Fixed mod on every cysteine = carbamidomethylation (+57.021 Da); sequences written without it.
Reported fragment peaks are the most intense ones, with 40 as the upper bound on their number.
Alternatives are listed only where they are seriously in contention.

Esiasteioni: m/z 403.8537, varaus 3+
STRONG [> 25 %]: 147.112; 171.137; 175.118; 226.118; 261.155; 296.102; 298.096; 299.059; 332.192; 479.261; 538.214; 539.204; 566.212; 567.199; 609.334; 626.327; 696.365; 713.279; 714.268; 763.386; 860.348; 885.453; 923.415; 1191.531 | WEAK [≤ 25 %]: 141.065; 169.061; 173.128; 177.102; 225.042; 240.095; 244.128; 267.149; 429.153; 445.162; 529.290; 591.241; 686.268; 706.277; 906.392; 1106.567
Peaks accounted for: 147.112: y1 +K, 261.155: y2 +N, 332.192: y3 +A, 479.261: y4 +F, 626.327: y5 +F, 763.386: y6 +H, 923.415: y7 +C, 244.128: y2-NH3, 906.392: y7-NH3, 169.061: b2-NH3, 429.153: b4-H2O, 566.212: b5-H2O, 567.199: b5-NH3, 713.279: b6-H2O, 714.268: b6-NH3, 860.348: b7-H2O, 298.096: internal CH, 445.162: internal CHF
Possible sequences:
#1 QGTCHFFANK, probability 99%
Precursor error: -0.3 ppm | Bonds covered: 7 of 9 | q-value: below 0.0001 | Taxon: Homo sapiens | Order not shown by the fragments: Q1-T3

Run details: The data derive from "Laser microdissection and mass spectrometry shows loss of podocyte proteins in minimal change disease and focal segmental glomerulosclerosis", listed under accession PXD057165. Material from Homo sapiens was analysed. The sample: material: kidney glomeruli (laser-microdissected, FFPE biopsy); clinical group: membranous nephropathy. The peptides come from proteins digested with trypsin. Measurements were performed with Q Exactive as the instrument.